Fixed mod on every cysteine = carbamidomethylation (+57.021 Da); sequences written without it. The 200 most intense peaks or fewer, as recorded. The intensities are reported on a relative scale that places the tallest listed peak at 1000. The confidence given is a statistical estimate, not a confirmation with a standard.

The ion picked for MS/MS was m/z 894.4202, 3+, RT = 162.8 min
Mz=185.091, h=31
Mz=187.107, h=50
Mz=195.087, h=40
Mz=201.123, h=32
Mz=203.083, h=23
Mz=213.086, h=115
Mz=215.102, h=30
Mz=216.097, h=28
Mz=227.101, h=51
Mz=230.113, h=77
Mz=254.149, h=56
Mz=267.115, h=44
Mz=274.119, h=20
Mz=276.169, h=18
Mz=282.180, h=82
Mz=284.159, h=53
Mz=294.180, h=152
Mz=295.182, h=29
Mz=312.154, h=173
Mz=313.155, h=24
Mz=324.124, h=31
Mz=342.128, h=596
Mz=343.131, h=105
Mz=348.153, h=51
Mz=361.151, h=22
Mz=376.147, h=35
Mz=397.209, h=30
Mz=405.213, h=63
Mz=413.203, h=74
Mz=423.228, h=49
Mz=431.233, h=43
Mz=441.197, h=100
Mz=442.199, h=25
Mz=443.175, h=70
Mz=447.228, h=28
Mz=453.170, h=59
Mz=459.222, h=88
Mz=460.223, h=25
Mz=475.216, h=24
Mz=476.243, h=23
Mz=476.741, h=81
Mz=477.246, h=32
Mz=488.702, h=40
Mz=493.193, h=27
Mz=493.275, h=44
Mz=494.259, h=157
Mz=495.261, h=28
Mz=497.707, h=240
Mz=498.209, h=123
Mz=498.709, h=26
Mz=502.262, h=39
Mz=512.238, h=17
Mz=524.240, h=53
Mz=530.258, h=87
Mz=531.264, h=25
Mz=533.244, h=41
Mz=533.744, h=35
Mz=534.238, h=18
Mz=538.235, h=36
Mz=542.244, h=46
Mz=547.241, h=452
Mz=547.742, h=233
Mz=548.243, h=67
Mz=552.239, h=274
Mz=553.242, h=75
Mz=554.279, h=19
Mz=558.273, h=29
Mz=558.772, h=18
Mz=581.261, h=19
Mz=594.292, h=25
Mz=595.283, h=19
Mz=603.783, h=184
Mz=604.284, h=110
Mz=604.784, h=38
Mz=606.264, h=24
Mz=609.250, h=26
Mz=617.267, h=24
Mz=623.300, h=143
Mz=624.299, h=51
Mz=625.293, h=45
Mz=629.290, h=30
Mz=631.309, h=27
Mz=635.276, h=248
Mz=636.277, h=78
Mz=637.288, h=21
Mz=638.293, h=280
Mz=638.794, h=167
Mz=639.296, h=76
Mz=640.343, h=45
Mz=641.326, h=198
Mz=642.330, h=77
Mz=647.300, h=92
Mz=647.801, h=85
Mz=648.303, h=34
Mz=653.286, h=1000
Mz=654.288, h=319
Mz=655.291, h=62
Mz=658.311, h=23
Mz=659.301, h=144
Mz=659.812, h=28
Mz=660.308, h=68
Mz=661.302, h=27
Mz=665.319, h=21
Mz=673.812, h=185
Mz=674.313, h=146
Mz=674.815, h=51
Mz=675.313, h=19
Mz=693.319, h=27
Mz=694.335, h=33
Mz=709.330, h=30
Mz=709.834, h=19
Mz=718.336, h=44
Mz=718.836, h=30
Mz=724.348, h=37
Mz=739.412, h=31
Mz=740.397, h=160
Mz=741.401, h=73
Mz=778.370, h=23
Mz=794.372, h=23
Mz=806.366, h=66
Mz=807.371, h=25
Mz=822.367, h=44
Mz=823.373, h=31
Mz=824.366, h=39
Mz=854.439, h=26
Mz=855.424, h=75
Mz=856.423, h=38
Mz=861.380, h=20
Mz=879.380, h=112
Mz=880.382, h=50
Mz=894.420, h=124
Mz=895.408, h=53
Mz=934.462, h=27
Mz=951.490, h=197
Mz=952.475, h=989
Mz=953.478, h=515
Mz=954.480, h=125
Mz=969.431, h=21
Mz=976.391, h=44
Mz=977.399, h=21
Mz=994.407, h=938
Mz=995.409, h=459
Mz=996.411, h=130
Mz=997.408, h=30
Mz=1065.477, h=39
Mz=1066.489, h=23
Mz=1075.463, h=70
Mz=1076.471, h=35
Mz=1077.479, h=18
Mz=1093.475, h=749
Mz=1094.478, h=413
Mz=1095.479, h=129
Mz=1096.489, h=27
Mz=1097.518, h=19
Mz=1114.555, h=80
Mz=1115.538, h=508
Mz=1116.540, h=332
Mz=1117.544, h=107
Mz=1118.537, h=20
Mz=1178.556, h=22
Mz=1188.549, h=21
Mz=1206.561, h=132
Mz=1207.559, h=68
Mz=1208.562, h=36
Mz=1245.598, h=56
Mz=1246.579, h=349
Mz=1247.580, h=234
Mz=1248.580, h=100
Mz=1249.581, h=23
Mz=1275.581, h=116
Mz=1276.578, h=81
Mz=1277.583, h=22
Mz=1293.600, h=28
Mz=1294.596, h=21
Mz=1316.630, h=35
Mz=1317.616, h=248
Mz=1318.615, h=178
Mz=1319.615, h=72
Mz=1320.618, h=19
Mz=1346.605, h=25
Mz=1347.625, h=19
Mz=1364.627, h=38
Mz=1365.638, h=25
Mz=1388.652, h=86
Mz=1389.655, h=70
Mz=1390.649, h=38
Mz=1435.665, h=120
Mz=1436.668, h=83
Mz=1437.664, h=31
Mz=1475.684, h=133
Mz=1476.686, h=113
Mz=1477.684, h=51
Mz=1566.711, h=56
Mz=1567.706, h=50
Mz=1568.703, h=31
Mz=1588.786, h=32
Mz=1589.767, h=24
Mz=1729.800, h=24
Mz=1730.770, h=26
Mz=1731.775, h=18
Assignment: HGEEVTPEDVLSAAMYPDVFAQ[Deamidated]FK (confidence 0.99)
Formula: C121H177N27O40S
Monoisotopic mass: 2680.2367 Da
Precursor mass error: +0.8 ppm
Explained intensity: 88%
Bonds covered: 18 of 23
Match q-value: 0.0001
Order taken from the database: H1-G2, P7-E8, A21-Q22, F23-K24
Marked peaks:
| m/z | ion |
|---|---|
| 185.091 | PD-CO internal |
| 187.107 | DV-CO internal |
| 195.087 | b2 |
| 201.123 | VT internal |
| 203.083 | AM internal |
| 213.086 | PD internal |
| 215.102 | DV internal |
| 227.101 | PE internal |
| 230.113 | SAA internal |
| 274.119 | AAM internal |
| 276.169 | y2-H2O |
| 294.180 | y2 |
| 295.182 | y2 13C |
| 312.154 | PDV internal |
| 313.155 | PDV internal 13C |
| 342.128 | PED internal |
| 343.131 | PED internal 13C |
| 348.153 | FAQ[Deamidated] internal |
| 361.151 | SAAM internal |
| 376.147 | YPD internal |
| 405.213 | y3-H2O |
| 441.197 | PEDV internal |
| 442.199 | PEDV internal 13C |
| 443.175 | TPED internal |
| 453.170 | b4 |
| 459.222 | PDVF internal |
| 460.223 | PDVF internal 13C |
| 475.216 | YPDV internal |
| 476.741 | y8++ |
| 477.246 | y8++ 13C |
| 488.702 | b9-H2O++ |
| 494.259 | y4 |
| 495.261 | y4 13C |
| 497.707 | b9++ |
| 498.209 | b9++ 13C |
| 498.709 | b9++ 13C2 |
| 524.240 | a5 |
| 530.258 | PDVFA internal |
| 531.264 | PDVFA internal 13C |
| 538.235 | b10-H2O++ |
| 547.241 | b10++ |
| 547.742 | b10++ 13C |
| 548.243 | b10++ 13C2 |
| 552.239 | b5 |
| 553.242 | b5 13C |
| 554.279 | PEDVL internal |
| 558.273 | y9++ |
| 558.772 | y9++ 13C |
| 603.783 | b11++ |
| 604.284 | b11++ 13C |
| 604.784 | b11++ 13C2 |
| 625.293 | a6 |
| 635.276 | b6-H2O |
| 636.277 | b6-H2O 13C |
| 638.293 | b12-H2O++ |
| 638.794 | b12-H2O++ 13C |
| 639.296 | b12-H2O++ 13C2 |
| 641.326 | y5 |
| 642.330 | y5 13C |
| 647.300 | b12++ |
| 647.801 | b12++ 13C |
| 648.303 | b12++ 13C2 |
| 653.286 | b6 |
| 654.288 | b6 13C |
| 655.291 | b6 13C2 |
| 659.301 | PDVFAQ[Deamidated] internal |
| 660.308 | PDVFAQ[Deamidated] internal 13C |
| 673.812 | b13-H2O++ |
| 674.313 | b13-H2O++ 13C |
| 674.815 | b13-H2O++ 13C2 |
| 675.313 | b13-H2O++ 13C3 |
| 709.330 | b14-H2O++ |
| 709.834 | b14-H2O++ 13C |
| 718.336 | b14++ |
| 718.836 | b14++ 13C |
| 740.397 | y6 |
| 741.401 | y6 13C |
| 855.424 | y7 |
| 856.423 | y7 13C |
| 879.380 | b8 |
| 880.382 | b8 13C |
| 894.420 | precursor+++ |
| 934.462 | y8-H2O |
| 952.475 | y8 |
| 953.478 | y8 13C |
| 954.480 | y8 13C2 |
| 976.391 | b9-H2O |
| 977.399 | b9-H2O 13C |
| 994.407 | b9 |
| 995.409 | b9 13C |
| 996.411 | b9 13C2 |
| 997.408 | b9 13C3 |
| 1065.477 | a10 |
| 1066.489 | a10 13C |
| 1075.463 | b10-H2O |
| 1076.471 | b10-H2O 13C |
| 1077.479 | b10-H2O 13C2 |
| 1093.475 | b10 |
| 1094.478 | b10 13C |
| 1095.479 | b10 13C2 |
| 1096.489 | b10 13C3 |
| 1097.518 | y9-H2O |
| 1115.538 | y9 |
| 1116.540 | y9 13C |
| 1117.544 | y9 13C2 |
| 1188.549 | b11-H2O |
| 1206.561 | b11 |
| 1207.559 | b11 13C |
| 1208.562 | b11 13C2 |
| 1246.579 | y10 |
| 1247.580 | y10 13C |
| 1248.580 | y10 13C2 |
| 1249.581 | y10 13C3 |
| 1275.581 | b12-H2O |
| 1276.578 | b12-H2O 13C |
| 1277.583 | b12-H2O 13C2 |
| 1293.600 | b12 |
| 1294.596 | b12 13C |
| 1317.616 | y11 |
| 1318.615 | y11 13C |
| 1319.615 | y11 13C2 |
| 1320.618 | y11 13C3 |
| 1346.605 | b13-H2O |
| 1364.627 | b13 |
| 1365.638 | b13 13C |
| 1388.652 | y12 |
| 1389.655 | y12 13C |
| 1390.649 | y12 13C2 |
| 1435.665 | b14 |
| 1436.668 | b14 13C |
| 1437.664 | b14 13C2 |
| 1475.684 | y13 |
| 1476.686 | y13 13C |
| 1477.684 | y13 13C2 |
| 1566.711 | b15 |
| 1567.706 | b15 13C |
| 1568.703 | b15 13C2 |

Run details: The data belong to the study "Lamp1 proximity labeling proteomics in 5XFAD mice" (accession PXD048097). Species sampled: Mus musculus. Experimental condition: treatment: proximity labeling with Lamp1 bait. Proteins were digested with trypsin. Spectra were acquired by HCD fragmentation; the instrument was Q Exactive.